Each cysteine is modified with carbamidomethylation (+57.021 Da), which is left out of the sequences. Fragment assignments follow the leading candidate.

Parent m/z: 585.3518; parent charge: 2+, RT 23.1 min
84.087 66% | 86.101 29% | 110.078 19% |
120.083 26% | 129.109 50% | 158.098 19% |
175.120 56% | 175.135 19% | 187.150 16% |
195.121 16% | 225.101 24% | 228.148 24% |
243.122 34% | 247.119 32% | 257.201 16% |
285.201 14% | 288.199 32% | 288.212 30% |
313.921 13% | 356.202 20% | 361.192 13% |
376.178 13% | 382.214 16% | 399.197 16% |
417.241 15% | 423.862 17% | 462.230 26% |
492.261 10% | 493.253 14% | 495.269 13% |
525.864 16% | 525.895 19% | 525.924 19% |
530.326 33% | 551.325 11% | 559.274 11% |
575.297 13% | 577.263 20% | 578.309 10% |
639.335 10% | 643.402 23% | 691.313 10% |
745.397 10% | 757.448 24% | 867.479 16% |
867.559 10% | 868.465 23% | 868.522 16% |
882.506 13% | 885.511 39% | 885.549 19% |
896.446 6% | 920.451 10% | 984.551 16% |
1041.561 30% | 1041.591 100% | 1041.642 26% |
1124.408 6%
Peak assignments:
175.120	y1
288.199	y2
417.241	y3
530.326	y4
643.402	y5
757.448	y6
885.511	y7
984.551	y8
1041.591	y9
285.201	b3
882.506	b8
158.098	y1-NH3
867.479	y7-H2O
868.465	y7-NH3
257.201	a3
399.197	int. GVQN
129.109	R immonium
Suggested sequence: KGVQNILELR - likely or KGVQNLLELR - unlikely
Mass alone cannot separate the I and L versions.

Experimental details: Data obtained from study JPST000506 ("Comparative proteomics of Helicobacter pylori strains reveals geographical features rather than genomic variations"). Conditions of this sample: organism: Helicobacter pylori. Digest: trypsin.